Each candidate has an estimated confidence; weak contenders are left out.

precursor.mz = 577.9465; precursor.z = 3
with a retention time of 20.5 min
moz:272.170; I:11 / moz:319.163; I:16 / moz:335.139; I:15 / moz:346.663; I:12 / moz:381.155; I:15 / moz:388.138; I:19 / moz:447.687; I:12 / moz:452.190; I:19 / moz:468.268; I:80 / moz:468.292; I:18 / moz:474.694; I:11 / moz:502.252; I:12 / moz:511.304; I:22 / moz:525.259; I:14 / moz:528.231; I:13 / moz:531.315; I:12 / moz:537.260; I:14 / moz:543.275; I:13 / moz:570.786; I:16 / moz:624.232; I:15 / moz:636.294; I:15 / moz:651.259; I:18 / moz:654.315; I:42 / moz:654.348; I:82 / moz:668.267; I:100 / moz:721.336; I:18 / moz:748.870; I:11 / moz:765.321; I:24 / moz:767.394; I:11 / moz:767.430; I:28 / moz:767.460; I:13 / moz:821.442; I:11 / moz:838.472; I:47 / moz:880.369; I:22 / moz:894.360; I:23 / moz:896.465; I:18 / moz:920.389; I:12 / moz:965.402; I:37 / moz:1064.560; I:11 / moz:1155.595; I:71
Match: HQDATDPEALWGVHR (99%)
PTMs: none
Precursor error: +3.0 ppm
Explained intensity: 53%
Bond coverage: 8 of 14
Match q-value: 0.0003
Species: Mus musculus
Neutral mass: 1730.818 Da
Peak annotations:
468.268: y4
654.348: y5 +W
767.430: y6 +L
838.472: y7 +A
1064.560: y9 +PE
381.155: b3 +HQD
452.190: b4 +A
668.267: b6 +TD
765.321: b7 +P
894.360: b8 +E
447.687: b8 2+
965.402: b9 +A
319.163: y5-NH3 2+
821.442: y7-NH3
474.694: b9-NH3 2+

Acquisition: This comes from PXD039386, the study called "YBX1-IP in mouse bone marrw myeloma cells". Organism(s): Mus musculus. Conditions of this sample: material: bone marrow myeloma cells; treatment: immunoprecipitation with anti-YBX1 antibody; extract: YBX1 immunoprecipitate, in-gel trypsin digest. Proteolysis: trypsin. Instrument used: Q Exactive HF. Fragmentation used: CID.